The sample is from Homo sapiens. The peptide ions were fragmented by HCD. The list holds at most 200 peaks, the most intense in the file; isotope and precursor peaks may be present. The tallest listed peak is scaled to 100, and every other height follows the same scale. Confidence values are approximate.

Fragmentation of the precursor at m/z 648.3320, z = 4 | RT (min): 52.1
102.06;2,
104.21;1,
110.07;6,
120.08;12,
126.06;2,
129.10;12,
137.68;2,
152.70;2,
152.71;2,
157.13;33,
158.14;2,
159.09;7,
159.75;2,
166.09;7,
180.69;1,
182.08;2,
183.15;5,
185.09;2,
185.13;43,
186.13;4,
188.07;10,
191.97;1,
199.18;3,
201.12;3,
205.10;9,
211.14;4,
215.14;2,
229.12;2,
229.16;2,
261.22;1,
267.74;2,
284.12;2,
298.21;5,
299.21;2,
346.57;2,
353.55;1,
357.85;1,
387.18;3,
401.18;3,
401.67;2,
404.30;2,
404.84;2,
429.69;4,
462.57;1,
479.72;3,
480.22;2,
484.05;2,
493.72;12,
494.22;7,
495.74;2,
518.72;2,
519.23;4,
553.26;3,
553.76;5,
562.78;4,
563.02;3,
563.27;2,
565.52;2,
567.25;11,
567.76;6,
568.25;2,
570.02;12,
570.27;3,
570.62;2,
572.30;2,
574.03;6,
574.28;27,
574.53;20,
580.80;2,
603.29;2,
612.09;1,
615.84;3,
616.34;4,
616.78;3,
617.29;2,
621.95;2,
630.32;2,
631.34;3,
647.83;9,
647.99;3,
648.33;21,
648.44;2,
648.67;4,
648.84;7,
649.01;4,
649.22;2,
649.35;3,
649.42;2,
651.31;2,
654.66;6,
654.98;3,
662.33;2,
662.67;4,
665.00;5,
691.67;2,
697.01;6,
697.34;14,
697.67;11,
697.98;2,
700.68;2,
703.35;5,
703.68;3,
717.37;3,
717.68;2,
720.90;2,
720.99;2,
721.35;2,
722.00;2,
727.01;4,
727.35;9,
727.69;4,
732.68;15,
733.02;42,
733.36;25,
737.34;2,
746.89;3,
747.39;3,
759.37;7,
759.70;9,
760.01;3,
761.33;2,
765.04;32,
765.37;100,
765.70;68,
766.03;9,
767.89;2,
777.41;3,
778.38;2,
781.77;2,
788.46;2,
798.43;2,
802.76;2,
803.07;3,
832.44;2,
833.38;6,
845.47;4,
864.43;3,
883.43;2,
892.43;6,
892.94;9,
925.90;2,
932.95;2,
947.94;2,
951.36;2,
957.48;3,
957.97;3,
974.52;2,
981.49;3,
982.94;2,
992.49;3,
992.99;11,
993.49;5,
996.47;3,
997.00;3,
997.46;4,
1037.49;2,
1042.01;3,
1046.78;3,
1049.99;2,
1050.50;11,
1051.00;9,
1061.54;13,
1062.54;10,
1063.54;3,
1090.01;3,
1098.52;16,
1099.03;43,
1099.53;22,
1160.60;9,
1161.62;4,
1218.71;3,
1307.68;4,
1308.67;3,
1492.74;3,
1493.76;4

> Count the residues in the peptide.
It contains 23 residues.

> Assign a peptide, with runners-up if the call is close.
ALLPPDAEGPHGQFVSEKRVEQW
Estimated probability: 99%

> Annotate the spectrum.
b2 = 185.13, a2 = 157.13, y20^3+ = 765.04, precursor^4+ = 648.33, y19^2+ = 1098.52, y19^3+ = 732.68, y8 = 1061.54, immonium F = 120.08, y8 iso1 = 1062.54, y1 = 205.10, y9 = 1160.60, immonium W = 159.09, y20^4+ = 574.03, immonium H = 110.07, y15^2+ = 892.43, b3 = 298.21, y10 = 1307.68, y6 = 845.47, b2 iso1 = 186.13, y7-NH3 = 957.48, y5 = 717.37, y12^2+ iso1 = 747.39, b9 = 864.43, y12^2+ = 746.89, y17^2+ = 992.49, y19-NH3^2+ = 1090.01, y12 = 1492.74, y8 iso2 = 1063.54, y9-NH3^2+ = 572.30, immonium E = 102.06, y18^2+ = 1049.99, y7 = 974.52, b3 iso1 = 299.21, a2 iso1 = 158.14, y15-H2O^2+ = 883.43, y9^2+ = 580.80